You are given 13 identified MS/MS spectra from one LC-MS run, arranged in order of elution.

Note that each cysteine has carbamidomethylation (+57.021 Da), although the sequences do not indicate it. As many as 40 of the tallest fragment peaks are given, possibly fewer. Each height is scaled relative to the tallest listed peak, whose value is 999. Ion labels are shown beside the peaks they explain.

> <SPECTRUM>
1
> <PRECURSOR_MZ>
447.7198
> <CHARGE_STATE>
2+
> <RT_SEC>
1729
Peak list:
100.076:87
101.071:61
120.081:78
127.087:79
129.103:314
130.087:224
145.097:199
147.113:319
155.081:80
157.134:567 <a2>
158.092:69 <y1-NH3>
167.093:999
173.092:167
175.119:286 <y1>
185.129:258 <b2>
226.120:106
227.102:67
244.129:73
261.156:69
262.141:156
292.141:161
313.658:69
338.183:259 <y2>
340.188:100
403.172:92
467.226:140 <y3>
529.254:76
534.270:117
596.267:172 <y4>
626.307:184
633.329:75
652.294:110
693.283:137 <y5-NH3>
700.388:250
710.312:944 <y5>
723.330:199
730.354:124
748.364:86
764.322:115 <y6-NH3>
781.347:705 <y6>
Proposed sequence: LANEEYR
Match probability: 0.99
Modified residues: none
Formula: C38H59N11O14
Precursor mass error: +0.8 ppm
Stretches of unproven order: none

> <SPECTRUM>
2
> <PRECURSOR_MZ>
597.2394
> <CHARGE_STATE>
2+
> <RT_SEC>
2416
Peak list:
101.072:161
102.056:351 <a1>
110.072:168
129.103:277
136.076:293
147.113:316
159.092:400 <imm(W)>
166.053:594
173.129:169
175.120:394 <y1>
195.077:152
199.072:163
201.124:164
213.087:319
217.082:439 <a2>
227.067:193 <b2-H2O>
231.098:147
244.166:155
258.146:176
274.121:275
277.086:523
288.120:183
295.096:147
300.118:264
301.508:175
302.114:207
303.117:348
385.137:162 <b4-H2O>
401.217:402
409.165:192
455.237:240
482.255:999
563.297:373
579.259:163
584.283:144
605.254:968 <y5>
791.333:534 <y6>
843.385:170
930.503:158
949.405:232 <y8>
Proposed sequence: EDGTWGEEDR
Match probability: 0.90
Modified residues: none
Formula: C48H68N14O22
Precursor mass error: +0.8 ppm
Stretches of unproven order: E1-D2, G3-T4, G6-D9

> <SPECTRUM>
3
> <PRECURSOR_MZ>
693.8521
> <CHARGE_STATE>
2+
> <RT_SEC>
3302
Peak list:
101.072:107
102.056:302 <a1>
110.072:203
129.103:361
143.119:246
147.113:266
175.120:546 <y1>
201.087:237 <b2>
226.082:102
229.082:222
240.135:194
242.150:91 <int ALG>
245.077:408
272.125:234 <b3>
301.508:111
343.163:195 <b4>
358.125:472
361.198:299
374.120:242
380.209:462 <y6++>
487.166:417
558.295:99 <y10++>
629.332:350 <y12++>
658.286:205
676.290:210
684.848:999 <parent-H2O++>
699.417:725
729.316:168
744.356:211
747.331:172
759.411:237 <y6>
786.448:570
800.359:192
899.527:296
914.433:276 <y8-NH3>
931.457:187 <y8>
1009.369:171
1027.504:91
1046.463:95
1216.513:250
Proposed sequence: EAAALGDAEEVRR
Match probability: 0.99
Modified residues: none
Formula: C56H95N19O22
Precursor mass error: -0.2 ppm
Stretches of unproven order: G6-D7, A8-R12

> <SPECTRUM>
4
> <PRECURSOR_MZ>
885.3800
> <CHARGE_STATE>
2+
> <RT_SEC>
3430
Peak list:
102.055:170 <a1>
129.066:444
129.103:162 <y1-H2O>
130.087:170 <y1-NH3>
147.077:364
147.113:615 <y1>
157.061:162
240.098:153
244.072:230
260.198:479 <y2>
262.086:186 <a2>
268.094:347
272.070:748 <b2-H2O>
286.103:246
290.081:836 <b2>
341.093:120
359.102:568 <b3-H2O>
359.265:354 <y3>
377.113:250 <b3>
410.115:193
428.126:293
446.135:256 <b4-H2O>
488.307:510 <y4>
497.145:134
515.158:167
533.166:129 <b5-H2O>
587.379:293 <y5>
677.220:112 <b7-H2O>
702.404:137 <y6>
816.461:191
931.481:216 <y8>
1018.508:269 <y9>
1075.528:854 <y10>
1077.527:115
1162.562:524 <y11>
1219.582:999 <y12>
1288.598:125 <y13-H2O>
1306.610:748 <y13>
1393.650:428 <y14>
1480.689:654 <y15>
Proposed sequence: ECSSSGSGSDNDVEVIK
Match probability: 0.99
Modified residues: only the fixed ones
Formula: C68H112N20O33S
Precursor mass error: +1.9 ppm
Stretches of unproven order: E1-C2, D10-N11

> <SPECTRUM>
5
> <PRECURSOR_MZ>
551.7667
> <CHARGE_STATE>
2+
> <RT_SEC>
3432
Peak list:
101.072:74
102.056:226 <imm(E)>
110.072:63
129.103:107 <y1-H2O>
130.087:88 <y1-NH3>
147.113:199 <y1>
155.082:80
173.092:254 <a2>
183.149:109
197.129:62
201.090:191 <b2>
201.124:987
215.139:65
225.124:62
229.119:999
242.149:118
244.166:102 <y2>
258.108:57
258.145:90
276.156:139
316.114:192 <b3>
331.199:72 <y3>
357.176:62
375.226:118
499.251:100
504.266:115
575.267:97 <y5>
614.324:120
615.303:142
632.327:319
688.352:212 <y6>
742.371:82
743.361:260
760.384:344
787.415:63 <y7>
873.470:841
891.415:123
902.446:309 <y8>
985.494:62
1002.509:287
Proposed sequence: AEDVLEDSPK
Match probability: 0.99
Modified residues: none
Formula: C46H75N11O20
Precursor mass error: -0.1 ppm
Stretches of unproven order: A1-E2, E6-D7
Probable second peptide in the scan: VELQQEVEK/2 at m/z 551.30, with b2 229.119, y2 276.156, y3 375.226, y4 504.266, y5 632.327, y6 760.384, y7 873.470, y8 1002.509

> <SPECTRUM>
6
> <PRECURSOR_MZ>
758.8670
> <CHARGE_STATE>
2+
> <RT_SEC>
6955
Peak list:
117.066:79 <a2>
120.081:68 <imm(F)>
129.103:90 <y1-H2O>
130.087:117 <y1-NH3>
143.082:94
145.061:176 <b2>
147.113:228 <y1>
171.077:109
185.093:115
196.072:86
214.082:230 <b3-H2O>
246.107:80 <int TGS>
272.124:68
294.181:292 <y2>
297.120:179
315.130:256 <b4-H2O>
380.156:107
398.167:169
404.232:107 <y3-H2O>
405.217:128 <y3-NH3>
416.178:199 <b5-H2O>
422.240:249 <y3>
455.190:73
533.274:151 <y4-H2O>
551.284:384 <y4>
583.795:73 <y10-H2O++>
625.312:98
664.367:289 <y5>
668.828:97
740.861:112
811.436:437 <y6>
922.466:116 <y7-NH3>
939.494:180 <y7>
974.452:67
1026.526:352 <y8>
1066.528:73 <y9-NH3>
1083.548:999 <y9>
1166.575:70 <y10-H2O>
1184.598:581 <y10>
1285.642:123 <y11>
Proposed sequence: GSSTTGSQFLEQFK
Match probability: 0.99
Modified residues: none
Formula: C66H101N17O24
Precursor mass error: -0.7 ppm
Stretches of unproven order: G1-S2

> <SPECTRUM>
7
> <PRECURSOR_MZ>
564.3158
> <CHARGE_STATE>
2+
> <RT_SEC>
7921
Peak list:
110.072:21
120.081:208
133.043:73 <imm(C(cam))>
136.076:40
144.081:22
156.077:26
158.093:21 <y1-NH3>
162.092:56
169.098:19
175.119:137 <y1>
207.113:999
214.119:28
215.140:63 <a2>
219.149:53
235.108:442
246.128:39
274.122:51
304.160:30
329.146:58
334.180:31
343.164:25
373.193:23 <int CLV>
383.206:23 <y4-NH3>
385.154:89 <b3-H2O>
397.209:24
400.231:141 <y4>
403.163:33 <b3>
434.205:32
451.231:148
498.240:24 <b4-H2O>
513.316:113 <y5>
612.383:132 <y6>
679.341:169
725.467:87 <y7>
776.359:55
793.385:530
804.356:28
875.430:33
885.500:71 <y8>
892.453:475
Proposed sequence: ELCLVIPGAR
Match probability: 0.99
Modified residues: only the fixed ones
Formula: C49H86N14O14S
Precursor mass error: +0.2 ppm
Stretches of unproven order: E1-L2, P7-A9

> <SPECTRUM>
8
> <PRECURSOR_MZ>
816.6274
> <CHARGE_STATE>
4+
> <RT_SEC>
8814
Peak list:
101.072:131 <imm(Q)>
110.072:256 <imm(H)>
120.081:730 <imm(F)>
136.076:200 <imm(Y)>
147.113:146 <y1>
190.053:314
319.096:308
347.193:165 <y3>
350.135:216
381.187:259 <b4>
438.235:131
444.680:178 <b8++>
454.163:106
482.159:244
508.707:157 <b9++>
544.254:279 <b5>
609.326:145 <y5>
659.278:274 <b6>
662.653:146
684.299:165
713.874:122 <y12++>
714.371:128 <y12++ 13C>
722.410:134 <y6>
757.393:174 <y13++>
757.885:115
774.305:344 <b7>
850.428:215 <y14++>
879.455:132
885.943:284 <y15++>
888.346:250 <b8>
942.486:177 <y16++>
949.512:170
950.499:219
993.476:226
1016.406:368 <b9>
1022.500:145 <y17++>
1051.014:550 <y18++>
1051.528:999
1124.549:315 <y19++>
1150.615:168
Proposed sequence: HGSVYDDNQFGCLAWSHSETHLLYVAEK
Match probability: 0.99
Modified residues: only the fixed ones
Formula: C145H207N39O46S
Precursor mass error: +0.8 ppm
Stretches of unproven order: H1-V4, H17-L22, Y24-V25, A26-E27

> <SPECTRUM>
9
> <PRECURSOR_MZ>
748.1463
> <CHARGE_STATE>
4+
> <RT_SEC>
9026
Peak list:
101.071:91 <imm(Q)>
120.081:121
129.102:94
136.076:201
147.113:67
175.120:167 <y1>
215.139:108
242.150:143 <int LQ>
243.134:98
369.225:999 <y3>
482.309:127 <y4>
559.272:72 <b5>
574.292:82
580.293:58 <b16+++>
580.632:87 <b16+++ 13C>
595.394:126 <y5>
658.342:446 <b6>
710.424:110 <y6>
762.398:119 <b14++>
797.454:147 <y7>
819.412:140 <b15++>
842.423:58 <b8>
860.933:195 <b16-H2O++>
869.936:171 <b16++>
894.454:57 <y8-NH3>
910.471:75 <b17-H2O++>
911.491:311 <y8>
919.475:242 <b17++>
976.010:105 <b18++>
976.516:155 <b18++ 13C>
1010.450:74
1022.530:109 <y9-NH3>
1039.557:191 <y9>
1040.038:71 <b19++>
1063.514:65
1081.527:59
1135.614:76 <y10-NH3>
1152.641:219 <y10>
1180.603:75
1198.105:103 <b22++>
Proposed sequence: KTEEAVPSPKPEVMNTVLQNSDLLPPR
Match probability: 0.99
Modified residues: none
Formula: C130H217N35O43S
Precursor mass error: -1.0 ppm
Stretches of unproven order: K1-A5, P7-S8, P9-M14

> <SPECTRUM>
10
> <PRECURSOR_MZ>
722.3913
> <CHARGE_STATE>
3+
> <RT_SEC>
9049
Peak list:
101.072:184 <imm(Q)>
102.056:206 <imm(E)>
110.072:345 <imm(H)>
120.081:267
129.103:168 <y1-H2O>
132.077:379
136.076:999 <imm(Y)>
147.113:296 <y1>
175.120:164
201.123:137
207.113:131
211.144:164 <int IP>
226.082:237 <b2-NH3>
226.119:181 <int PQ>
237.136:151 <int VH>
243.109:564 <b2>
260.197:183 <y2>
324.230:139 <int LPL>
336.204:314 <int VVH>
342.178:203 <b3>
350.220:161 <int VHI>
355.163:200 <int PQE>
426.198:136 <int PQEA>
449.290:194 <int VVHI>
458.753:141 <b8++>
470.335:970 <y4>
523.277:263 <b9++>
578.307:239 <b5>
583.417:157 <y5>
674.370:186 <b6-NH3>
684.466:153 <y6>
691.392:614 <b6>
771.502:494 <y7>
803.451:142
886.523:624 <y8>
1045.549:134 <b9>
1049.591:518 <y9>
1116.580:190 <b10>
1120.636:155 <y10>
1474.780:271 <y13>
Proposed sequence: NQVVHIPQEAYDSTLPLIK
Match probability: 0.99
Modified residues: none
Formula: C98H157N25O30
Precursor mass error: -0.3 ppm
Stretches of unproven order: N1-Q2, V4-H5, P7-Q8, P16-L17

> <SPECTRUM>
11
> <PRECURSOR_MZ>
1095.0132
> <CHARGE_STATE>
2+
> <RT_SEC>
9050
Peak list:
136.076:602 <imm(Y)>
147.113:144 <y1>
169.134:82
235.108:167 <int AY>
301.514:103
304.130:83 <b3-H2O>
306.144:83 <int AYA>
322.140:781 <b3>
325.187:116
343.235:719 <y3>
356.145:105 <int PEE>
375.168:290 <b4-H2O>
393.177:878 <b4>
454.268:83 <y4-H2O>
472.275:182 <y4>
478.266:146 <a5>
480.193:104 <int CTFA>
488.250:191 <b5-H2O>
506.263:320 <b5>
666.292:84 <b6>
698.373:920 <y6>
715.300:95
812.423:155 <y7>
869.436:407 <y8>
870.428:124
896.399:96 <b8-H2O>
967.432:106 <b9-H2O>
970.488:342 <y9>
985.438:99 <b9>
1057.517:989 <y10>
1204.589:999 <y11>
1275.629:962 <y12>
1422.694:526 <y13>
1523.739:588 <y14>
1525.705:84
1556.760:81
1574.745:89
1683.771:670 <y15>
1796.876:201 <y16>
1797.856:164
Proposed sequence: SAYALCTFAFSTGNPEEPVK
Match probability: 0.99
Modified residues: only the fixed ones
Formula: C98H145N23O32S
Precursor mass error: -1.3 ppm
Stretches of unproven order: S1-Y3, P15-E16, P18-V19

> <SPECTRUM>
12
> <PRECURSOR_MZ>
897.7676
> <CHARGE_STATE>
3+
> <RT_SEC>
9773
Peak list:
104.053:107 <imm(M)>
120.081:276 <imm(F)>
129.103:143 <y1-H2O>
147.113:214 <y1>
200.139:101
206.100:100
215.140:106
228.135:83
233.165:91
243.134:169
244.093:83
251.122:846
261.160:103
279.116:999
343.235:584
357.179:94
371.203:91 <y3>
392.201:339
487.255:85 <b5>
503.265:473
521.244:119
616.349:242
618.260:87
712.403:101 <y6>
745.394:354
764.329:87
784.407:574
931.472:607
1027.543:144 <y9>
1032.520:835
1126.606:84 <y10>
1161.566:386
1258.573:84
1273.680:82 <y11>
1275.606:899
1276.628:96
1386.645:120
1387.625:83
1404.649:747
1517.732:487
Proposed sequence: ATSNLSQENM(ox)PTQFVESVLEVHSK
Match probability: 0.90
Modified residues: oxidation on M10
Formula: C114H183N31O42S
Precursor mass error: -1.8 ppm
Stretches of unproven order: A1-L5, S6-Q13, E16-V18, L19-V21, H22-S23
Probable second peptide in the scan: MFLENETWELCPVK/2 at m/z 898.42, with b2 279.116, y3 343.235, b3 392.201, y4 503.265, b4 521.244, y5 616.349, y6 745.394, b6 764.329, y7 931.472, y8 1032.520, y9 1161.566, y10 1275.606, y11 1404.649, y12 1517.732

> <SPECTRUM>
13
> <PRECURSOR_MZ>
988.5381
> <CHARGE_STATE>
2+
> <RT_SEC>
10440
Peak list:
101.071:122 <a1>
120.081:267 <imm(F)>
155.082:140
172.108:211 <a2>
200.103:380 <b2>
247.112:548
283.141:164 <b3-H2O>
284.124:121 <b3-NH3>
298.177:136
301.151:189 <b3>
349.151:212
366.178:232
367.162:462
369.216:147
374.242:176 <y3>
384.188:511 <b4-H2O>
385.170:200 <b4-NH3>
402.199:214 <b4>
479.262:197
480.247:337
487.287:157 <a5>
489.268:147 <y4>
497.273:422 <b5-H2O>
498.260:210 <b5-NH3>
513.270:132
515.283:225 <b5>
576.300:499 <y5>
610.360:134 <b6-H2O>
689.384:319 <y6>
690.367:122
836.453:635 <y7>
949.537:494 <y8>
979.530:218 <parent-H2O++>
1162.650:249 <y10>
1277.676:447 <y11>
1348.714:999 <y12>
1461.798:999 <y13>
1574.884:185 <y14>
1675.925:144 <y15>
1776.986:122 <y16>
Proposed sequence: QATTIIADNVIFLSDNIK
Match probability: 0.99
Modified residues: none
Formula: C88H146N22O29
Precursor mass error: -0.5 ppm
Stretches of unproven order: Q1-A2, N9-V10, N16-K18

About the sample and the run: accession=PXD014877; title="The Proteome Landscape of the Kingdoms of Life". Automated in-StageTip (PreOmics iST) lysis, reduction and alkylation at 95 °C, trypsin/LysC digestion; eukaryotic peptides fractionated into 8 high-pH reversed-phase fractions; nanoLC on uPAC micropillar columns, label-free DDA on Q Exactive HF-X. Sample conditions: organism: Gallus gallus; fraction: high-pH fraction 7. Proteins were cut into peptides with trypsin. Fragmentation was carried out by HCD.